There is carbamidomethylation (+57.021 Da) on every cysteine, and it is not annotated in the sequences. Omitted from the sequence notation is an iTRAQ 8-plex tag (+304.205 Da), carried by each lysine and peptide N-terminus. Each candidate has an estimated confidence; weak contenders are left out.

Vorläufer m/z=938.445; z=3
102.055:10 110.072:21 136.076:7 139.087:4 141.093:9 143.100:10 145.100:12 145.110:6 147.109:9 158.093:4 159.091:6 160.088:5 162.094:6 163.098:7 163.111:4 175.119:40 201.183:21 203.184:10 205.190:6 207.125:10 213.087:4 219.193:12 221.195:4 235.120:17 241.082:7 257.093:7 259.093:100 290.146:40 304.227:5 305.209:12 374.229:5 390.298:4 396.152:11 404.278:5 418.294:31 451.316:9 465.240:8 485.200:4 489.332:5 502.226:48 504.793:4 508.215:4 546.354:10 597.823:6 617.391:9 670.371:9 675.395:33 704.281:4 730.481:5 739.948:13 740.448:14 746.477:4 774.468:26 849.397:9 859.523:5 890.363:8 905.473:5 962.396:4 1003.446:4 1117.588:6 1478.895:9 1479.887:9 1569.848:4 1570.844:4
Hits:
1) LQEVPHEGPMCDLLWSDPDDR (99%)
Mods: only the fixed ones
Theoretical neutral mass: 2812.3103 Da
Explained intensity: 41%
Bond coverage: 13 of 20
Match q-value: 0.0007
Precursor neutral mass: 2812.313 Da
Order taken from the database: P5-H6, E7-G8, P9-D12, S16-D17, P18-D19
Annotation: 502.23 [y(4)], 175.12 [y(1)], 290.15 [y(2)], 675.40 [b(3)], 418.29 [b(1)], 774.47 [b(4)], 110.07 [immonium H], 546.35 [b(2)], 102.06 [immonium E], 849.40 [b(12) 2+], 890.36 [y(7)], 597.82 [b(8) 2+], 159.09 [immonium W], 504.79 [b(6) 2+], 704.28 [y(6)], 390.30 [a(1)], 485.20 [y(4)-NH3], 1003.45 [y(8)], 158.09 [y(1)-NH3]

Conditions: The sample analysed here came from Homo sapiens. Sample conditions: material: uterosacral ligament connective tissue. Protease used: trypsin. The measurements were made on Q Exactive.